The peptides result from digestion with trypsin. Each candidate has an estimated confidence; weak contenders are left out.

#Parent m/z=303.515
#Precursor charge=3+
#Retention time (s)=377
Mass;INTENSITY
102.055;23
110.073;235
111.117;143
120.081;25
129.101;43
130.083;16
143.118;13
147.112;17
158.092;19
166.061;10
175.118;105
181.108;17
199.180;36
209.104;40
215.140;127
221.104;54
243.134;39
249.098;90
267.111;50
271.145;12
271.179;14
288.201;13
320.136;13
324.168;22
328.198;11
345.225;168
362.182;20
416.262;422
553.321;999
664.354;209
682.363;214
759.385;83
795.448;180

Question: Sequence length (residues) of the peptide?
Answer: Residues: 8.

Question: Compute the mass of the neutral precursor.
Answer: 907.523 Da, from (m/z − 1.00728) × 3.

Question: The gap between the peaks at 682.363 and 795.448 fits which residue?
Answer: A residue mass of 113.084, that of leucine or isoleucine (L/I), matches the observed gap of 113.085.

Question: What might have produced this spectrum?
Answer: ILEHAGIR
Match confidence: 99%

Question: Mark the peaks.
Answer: 553.321 [y5] | 416.262 [y4] | 110.073 [immonium H] | 682.363 [y6] | 664.354 [y6-H2O] | 795.448 [y7] | 345.225 [y3] | 215.140 [internal-LE-CO] | 175.118 [y1] | 249.098 [internal-EH-H2O] | 267.111 [internal-EH] | 209.104 [internal-HA] | 243.134 [internal-LE] | 199.180 [a2] | 102.055 [immonium E] | 158.092 [y1-NH3] | 181.108 [internal-HA-CO] | 271.179 [y2-NH3] | 288.201 [y2] | 328.198 [y3-NH3]

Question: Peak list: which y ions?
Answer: y1, y2, y3, y4, y5, y6 and y7.

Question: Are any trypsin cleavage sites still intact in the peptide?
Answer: Missed cleavages: none.

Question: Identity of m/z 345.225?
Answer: What appears at m/z 345.225 is y3, namely the last 3 residues (GIR), charge 1+.

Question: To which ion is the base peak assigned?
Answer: Peak m/z 553.321 -> y5: the last 5 residues (HAGIR), charge 1+.